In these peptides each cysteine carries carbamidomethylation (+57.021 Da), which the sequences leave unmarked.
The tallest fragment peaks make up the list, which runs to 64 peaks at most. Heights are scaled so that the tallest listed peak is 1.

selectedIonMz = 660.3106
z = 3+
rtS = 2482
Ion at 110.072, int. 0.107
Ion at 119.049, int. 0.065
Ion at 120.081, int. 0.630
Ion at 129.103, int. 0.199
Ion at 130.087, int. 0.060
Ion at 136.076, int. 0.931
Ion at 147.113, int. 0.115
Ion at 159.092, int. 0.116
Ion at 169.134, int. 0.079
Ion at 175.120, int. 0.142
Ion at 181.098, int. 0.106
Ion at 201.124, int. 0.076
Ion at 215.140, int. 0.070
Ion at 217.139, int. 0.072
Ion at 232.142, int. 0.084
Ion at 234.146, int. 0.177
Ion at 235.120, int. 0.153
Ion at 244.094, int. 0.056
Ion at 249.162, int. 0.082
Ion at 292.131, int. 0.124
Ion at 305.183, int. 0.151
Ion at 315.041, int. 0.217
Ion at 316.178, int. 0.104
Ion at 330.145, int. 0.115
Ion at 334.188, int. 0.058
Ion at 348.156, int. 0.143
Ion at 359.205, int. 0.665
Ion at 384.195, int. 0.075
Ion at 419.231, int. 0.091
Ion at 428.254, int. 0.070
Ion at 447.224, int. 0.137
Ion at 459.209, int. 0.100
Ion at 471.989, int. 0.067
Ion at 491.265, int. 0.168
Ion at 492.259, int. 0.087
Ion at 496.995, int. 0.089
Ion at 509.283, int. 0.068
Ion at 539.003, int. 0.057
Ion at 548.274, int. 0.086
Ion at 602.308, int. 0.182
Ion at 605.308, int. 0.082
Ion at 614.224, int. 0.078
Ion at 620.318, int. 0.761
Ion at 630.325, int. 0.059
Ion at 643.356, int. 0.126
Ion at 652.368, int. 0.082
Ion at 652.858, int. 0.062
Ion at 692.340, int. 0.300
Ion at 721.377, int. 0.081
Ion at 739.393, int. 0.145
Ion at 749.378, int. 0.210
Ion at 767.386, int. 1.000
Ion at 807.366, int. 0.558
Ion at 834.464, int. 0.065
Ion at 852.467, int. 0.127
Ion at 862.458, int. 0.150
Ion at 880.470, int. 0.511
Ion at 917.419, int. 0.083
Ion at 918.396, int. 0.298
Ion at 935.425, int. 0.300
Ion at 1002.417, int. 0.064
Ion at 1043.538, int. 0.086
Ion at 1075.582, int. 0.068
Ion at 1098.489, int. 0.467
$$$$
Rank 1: HPVTGQFLYQDSNWASK via the M+1 peak
Confidence: very likely
Mods: none | Elemental formula: C90H128N24O27 | Monoisotopic mass: 1976.9381 Da | Matched intensity: 73% | Organism: Homo sapiens | Neutral mass: 1977.910 Da (M+1 peak)
Peak annotations: {"110.072": "H immonium", "120.081": "F immonium", "129.103": "y1-H2O", "130.087": "y1-NH3", "136.076": "Y immonium", "147.113": "y1", "159.092": "W immonium", "201.124": "int. VT", "234.146": "y2", "235.120": "b2", "244.094": "int. QD", "292.131": "int. YQ", "305.183": "y3", "316.178": "b3-H2O", "334.188": "b3", "384.195": "b7^2", "459.209": "y8-H2O^2", "491.265": "y4", "492.259": "b5", "602.308": "b6-H2O", "605.308": "y5", "620.318": "b6", "630.325": "int. PVTGQF", "692.340": "y6", "739.393": "a7", "749.378": "b7-H2O", "767.386": "b7", "807.366": "y7", "862.458": "b8-H2O", "880.470": "b8", "917.419": "y8-H2O", "918.396": "y8-NH3", "935.425": "y8", "1043.538": "b9", "1098.489": "y9"}

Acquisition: Sampled organism(s): Homo sapiens. Proteins were proteolysed with trypsin. Acquired with HCD fragmentation.